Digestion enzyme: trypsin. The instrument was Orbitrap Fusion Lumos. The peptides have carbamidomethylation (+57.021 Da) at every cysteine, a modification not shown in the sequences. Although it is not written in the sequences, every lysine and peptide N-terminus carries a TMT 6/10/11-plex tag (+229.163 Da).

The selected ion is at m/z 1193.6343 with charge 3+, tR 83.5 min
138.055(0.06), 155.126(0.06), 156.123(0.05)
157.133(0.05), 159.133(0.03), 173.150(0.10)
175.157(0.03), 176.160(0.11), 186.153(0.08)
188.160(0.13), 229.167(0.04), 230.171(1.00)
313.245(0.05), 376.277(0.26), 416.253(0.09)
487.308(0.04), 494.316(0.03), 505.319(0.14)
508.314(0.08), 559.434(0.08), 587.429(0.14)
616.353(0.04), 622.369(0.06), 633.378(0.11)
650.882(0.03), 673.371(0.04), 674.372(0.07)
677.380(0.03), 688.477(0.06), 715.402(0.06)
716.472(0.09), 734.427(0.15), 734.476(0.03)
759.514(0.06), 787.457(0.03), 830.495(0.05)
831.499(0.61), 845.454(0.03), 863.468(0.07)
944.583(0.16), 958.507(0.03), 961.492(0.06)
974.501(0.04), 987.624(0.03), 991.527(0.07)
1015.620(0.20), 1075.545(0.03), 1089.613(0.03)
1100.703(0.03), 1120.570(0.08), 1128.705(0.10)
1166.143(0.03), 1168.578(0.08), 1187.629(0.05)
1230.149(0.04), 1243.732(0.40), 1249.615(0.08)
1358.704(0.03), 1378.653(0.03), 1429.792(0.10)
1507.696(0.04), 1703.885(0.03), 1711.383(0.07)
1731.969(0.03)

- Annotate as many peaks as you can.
  y(1) +K: 376.28
y(2) +E: 505.32
y(3) +Q: 633.38
y(4) +T: 734.43
y(5) +E: 863.47
y(6) +Q: 991.53
y(7) +E: 1120.57
y(8) +E: 1249.62
y(9) +E: 1378.65
y(10) +E: 1507.70
y(12)^2 +GK: 961.49
y(14)^2 +VE: 1075.55
y(16)^2 +GE: 1168.58
b(1) +K: 587.43
b(2) +E: 716.47
b(3) +D: 831.50
b(3)^2: 416.25
b(4) +I: 944.58
b(5) +A: 1015.62
b(5)^2: 508.31
b(6) +I: 1128.71
b(7) +N[Deamidated]: 1243.73
b(7)^2: 622.37
b(8)^2 +G: 650.88
b(9) +E: 1429.79
b(9)^2: 715.40
b(18)^2: 1358.70
y(2)-18: 487.31
y(3)-17: 616.35
y(5)-18: 845.45
y(6)-17: 974.50
a(1): 559.43
a(2): 688.48
a(5): 987.62
a(6): 1100.70
prec-18^3: 1187.63
EGKE internal: 673.37
whole tag: 230.17

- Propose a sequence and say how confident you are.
  KEDIAIN[Deamidated]GEVEGKEEEEQETQEK [near certain]

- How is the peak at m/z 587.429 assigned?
  The identity of the m/z 587.429 peak is b(1): the first residue (K), charge 1+.

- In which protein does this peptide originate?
  Neurofilament medium polypeptide (Nefm, P08553), residues 729 to 751.

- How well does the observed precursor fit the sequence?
  Theory gives m/z 1193.6292; the error is then +4.3 ppm.

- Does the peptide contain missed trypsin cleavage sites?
  The number of missed sites is 2: after K1 and K13.